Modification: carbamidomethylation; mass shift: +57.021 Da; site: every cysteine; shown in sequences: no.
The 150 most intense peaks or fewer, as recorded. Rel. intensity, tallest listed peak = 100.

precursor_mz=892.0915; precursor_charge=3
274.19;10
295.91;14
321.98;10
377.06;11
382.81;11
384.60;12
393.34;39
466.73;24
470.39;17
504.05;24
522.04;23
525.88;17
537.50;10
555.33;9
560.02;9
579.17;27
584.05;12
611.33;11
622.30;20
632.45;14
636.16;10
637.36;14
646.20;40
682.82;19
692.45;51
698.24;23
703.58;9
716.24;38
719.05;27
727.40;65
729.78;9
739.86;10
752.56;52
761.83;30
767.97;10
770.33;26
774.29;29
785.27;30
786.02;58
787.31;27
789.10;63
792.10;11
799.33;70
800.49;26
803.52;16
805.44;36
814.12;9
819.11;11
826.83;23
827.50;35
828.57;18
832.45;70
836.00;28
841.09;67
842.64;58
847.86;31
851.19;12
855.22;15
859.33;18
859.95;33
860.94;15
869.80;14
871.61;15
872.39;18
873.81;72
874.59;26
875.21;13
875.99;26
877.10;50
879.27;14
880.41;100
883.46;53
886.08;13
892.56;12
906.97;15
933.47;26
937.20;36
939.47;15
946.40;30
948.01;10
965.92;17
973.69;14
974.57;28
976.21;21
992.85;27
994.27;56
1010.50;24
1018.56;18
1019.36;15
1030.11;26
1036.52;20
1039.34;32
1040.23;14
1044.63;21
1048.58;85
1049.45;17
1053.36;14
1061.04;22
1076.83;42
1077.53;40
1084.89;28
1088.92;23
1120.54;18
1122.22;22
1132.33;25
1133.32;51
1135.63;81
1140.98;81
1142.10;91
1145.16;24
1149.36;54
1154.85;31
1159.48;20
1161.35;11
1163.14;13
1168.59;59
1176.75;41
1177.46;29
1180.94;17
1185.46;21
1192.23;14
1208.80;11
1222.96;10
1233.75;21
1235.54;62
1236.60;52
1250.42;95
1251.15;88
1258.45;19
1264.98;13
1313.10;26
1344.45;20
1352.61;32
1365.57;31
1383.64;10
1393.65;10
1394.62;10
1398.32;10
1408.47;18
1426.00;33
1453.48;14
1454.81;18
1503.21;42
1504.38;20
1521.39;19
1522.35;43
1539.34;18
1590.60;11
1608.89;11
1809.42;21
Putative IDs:
- FGAKGPSM(ox)DIVTACASATNSIGEAFR, probability 0.99
Modified residues: oxidation on M8
Formula: C113H180N32O39S2
Monoisotopic mass: 2673.2527 Da
Error: -0.0 ppm
Protein match: 3-oxoacyl-[acyl-carrier-protein] synthase 2 (C8U37_10974, A0A2T5IKG9)
Residues: 149-174
Organism: Trichococcus patagoniensis
Order taken from the database: F1-G2, A3-T12, C14-A15, T18-I21, A24-F25
Peak annotations: 1250.42 (b25++), 1048.58 (b21++), 841.09 (b17++), 1235.54 (y24++), 994.27 (y9), 692.45 (y6 or y13++), 1076.83 (b22++), 646.20 (b13++), 393.34 (y3), 805.44 (b16++), 761.83 (b15++), 774.29 (b8-H2O), 579.17 (y5), 1454.81 (y14), 1383.64 (y13)

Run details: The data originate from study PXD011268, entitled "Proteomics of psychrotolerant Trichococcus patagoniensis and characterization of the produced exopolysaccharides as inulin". Biological source: Trichococcus patagoniensis. Conditions of this sample: strain: DSM 18806T; material: cells; treatment: growth at 30 °C; extract: French press lysate, in-gel tryptic digest; fraction: gel slice b. Cleavage enzyme: trypsin. The measurements used LTQ Orbitrap as the mass spectrometer and CID for fragmentation. Fragment tolerance: 0.5 m/z.